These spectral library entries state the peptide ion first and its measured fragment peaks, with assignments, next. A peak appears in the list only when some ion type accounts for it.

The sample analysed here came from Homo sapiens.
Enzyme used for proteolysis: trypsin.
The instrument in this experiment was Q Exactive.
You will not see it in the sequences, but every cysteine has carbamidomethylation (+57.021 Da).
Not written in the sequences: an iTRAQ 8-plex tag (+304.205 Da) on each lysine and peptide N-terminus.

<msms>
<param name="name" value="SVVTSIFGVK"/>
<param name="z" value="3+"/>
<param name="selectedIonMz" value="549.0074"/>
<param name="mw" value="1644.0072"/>
<mz>451.315 491.310 760.448 607.406 590.378 305.209 392.241 778.458 754.472 673.417 473.300 295.693 750.460 691.426 463.316 873.536</mz>
<intensity>100.0 65.7 38.6 31.8 30.5 22.2 20.8 18.4 18.0 15.4 15.3 10.8 10.6 8.9 8.8 8.1</intensity>
<ion>"y1" "b2" "b5-H2O" "y3" "b3" "intact tag" "b1" "b5" "y4" "b4-H2O" "b2-H2O" "y3-NH3(2+)" "a5" "b4" "a2" "b6-H2O"</ion>
</msms>
P(correct): 99%